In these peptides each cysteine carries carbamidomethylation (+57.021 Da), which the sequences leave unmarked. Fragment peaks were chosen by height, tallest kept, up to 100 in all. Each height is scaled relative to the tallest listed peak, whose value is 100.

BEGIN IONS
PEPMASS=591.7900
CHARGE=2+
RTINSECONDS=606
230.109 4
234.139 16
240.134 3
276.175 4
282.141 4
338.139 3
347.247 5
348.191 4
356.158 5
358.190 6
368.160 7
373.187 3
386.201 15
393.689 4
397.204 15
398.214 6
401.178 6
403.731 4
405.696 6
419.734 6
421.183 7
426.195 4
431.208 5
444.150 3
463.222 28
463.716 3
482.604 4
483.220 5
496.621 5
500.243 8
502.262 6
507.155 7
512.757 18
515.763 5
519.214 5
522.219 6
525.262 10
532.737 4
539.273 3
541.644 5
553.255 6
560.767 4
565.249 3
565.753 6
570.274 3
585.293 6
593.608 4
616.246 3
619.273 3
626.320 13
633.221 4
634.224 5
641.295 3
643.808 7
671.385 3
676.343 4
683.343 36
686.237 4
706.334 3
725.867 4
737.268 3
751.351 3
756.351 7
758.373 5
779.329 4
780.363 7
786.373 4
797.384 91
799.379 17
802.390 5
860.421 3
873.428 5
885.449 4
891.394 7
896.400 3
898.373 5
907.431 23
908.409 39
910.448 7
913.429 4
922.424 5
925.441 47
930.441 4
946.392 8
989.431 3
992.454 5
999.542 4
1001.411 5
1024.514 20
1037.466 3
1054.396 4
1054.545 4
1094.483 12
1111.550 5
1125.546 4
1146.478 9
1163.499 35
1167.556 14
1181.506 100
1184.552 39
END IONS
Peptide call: ASVQNGTQYSK
Reliability: almost certain
Elemental formula: C49H79N15O19
Precursor mass error: -1.9 ppm
Cleavages seen: 8 of 10
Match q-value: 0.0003
Taxon: Flavobacterium johnsoniae
Measured neutral mass: 1181.565 Da
Stretches of unproven order: Y9-K11
Annotation: y3 = 397.204 | y4 = 525.262 | y5 = 626.320 | y6 = 683.343 | y7 = 797.384 | y8 = 925.441 | y8++ = 463.222 | y9 = 1024.514 | y9++ = 512.757 | y10 = 1111.550 | b4 = 386.201 | b5 = 500.243 | b8 = 786.373 | y7-NH3 = 780.363 | y8-H2O = 907.431 | y8-NH3 = 908.409 | b3-H2O = 240.134 | b5-NH3 = 483.220 | b7-NH3 = 641.295 | int QNGT = 401.178

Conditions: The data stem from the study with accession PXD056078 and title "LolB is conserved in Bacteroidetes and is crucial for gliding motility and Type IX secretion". Source species: Flavobacterium johnsoniae. Proteins were cut into peptides with trypsin. Data acquired on timsTOF Pro.